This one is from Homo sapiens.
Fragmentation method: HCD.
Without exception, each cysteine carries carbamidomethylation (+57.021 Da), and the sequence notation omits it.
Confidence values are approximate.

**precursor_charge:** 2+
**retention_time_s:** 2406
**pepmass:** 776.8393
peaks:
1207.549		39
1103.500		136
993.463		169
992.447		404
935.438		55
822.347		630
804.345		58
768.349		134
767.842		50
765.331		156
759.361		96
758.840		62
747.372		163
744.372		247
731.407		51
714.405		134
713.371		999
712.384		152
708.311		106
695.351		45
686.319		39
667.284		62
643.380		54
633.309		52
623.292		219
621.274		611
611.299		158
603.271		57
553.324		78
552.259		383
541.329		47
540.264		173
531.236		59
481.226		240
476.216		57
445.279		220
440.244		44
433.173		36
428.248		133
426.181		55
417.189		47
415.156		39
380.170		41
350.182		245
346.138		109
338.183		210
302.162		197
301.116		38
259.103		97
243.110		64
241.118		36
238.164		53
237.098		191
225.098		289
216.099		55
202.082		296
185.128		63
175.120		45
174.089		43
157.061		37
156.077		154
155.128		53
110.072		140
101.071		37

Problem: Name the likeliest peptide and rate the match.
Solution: NSGSSQGLGGSPGSHSH
Probability: 99%

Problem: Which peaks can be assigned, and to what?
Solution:
101.071,Q immonium
110.072,H immonium
156.077,y1
174.089,a2
202.082,b2
225.098,y2-H2O
243.110,y2
259.103,b3
346.138,b4
380.170,y3
415.156,b5-H2O
433.173,b5
603.271,y6-H2O
621.274,y6
708.311,y7
765.331,y8
767.842,prec-H2O^2
804.345,y9-H2O
822.347,y9
935.438,y10
992.447,y11
1103.500,y12-NH3
1207.549,y13

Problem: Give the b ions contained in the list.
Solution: b2, b3, b4 and b5.

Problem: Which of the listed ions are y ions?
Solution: y1, y2, y3, y6, y7, y8, y9, y10, y11 and y13.

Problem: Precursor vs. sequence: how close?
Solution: The computed m/z is 776.8404; the error is therefore -1.4 ppm.

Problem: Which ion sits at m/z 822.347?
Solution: Peak at m/z 822.347, assigned y9: the last 9 residues (GGSPGSHSH), charge 1+.